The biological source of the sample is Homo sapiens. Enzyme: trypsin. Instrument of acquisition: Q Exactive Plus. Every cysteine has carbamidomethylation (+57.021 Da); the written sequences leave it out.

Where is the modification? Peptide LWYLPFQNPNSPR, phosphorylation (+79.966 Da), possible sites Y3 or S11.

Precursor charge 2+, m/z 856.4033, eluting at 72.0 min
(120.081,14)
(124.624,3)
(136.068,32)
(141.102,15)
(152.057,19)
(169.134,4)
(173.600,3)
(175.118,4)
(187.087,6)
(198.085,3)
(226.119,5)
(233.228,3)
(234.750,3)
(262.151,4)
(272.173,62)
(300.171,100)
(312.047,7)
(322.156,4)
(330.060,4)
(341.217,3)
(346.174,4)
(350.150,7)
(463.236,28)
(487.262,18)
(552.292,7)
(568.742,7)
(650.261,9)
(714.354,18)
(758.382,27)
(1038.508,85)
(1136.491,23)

S11 carries the modification: LWYLPFQNPNS[+79.9663]PR. A fit to b3 at 463.236, y5 at 650.261 and y9 at 1136.491 is obtained with S11 and not with Y3.

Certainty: very high, 99%
Identified fragments: {"imm(F)": 120.08, "y1": 175.12, "y2": 272.17, "b2": 300.17, "internal-WY-CO": 322.16, "internal-WY": 350.15, "b3": 463.24, "y5-H3PO4": 552.29, "y9(2+)": 568.74, "y5": 650.26, "y9-H3PO4": 1038.51, "y9": 1136.49}